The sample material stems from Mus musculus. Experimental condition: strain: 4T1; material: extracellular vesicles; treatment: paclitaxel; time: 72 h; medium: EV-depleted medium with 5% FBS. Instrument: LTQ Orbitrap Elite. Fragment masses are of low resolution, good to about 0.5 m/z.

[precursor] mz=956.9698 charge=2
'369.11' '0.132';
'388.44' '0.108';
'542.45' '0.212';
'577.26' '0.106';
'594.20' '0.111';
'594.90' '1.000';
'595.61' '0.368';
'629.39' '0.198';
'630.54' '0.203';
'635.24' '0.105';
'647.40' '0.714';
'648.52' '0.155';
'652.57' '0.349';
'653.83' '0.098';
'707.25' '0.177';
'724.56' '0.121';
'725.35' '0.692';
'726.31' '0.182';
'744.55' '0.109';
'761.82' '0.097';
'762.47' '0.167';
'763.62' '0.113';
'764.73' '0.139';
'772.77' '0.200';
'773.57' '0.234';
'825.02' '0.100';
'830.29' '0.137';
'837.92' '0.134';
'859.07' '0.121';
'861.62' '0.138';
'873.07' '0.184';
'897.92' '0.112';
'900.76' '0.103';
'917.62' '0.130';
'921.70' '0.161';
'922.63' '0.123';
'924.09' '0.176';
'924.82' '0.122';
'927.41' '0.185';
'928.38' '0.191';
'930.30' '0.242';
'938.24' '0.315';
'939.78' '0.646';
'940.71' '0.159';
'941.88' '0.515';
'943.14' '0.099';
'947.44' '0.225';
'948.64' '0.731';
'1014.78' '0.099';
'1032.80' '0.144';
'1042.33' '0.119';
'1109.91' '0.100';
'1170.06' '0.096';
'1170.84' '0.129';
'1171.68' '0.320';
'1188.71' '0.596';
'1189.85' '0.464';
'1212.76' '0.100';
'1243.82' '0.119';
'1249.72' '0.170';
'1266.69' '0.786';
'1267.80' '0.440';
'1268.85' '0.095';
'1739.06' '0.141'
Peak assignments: 388.44 [y4], 647.40 [y6 +QM], 762.47 [y7 +D], 1032.80 [y9 +NR], 1188.71 [y11 +VG], 594.90 [y11++], 652.57 [y12++ +D], 369.11 [b3 +[Ammonia-loss]-QQE], 725.35 [b6 +LKD], 1266.69 [b11], 1739.06 [b16], 629.39 [y6-H2O], 707.25 [b6-H2O], 1249.72 [b11-NH3], 648.52 [y6 13C], 726.31 [b6 13C], 1189.85 [y11 13C], 1267.80 [b11 13C]
Matches:
1) [Ammonia-loss]-QQELKDVGNRDQMAAAR (very strong)
Modifications: ammonia loss on the N-terminus; Chemical formula: C77H129N27O28S; Precursor mass error: +1.5 ppm; Intensity explained: 44%; Protein match: Catenin alpha-1 (Ctnna1, P26231); Protein's organism: Mus musculus; Observed mass: 1911.925 Da; Order not shown by the fragments: Q1-E3, L4-K5, V7-G8, N9-R10, Q12-M13